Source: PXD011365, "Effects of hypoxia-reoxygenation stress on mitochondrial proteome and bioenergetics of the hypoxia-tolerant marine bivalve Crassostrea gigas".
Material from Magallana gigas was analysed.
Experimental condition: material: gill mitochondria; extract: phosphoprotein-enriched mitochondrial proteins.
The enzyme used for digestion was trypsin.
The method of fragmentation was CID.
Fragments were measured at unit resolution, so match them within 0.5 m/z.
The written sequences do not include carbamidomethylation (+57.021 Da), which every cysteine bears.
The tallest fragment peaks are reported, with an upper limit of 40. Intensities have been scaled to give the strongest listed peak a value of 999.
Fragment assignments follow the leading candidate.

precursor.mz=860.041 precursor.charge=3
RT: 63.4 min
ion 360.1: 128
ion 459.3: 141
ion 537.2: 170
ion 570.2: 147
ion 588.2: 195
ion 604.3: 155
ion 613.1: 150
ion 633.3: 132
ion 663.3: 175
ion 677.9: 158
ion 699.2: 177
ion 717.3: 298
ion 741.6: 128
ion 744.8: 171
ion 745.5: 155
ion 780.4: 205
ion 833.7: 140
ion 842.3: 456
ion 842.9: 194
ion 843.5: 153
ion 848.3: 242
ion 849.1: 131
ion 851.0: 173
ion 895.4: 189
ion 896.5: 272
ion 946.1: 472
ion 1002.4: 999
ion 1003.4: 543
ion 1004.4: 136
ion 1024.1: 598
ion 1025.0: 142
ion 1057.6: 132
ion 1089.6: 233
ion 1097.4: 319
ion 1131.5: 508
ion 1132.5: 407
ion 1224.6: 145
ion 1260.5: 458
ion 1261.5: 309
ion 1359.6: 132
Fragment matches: 537.2 y_4 | 780.4 y_7 | 895.4 y_8 | 1097.4 y_10 | 896.5 y_16(2+) | 946.1 y_17(2+) | 1024.1 y_19(2+) | 1089.6 y_20(2+) | 1224.6 b_12 | 741.6 b_14(2+) | 842.3 b_16(2+) | 613.1 b_12(2+) or y_11(2+)
Match: EAAEMGVVNHSVEQN[Deamidated]SDGDAAYQR [0.70]; alternatively EAAEMGVVN[Deamidated]HSVEQNSDGDAAYQR [0.10]; alternatively anything else [0.20]
The site of the modification is ambiguous.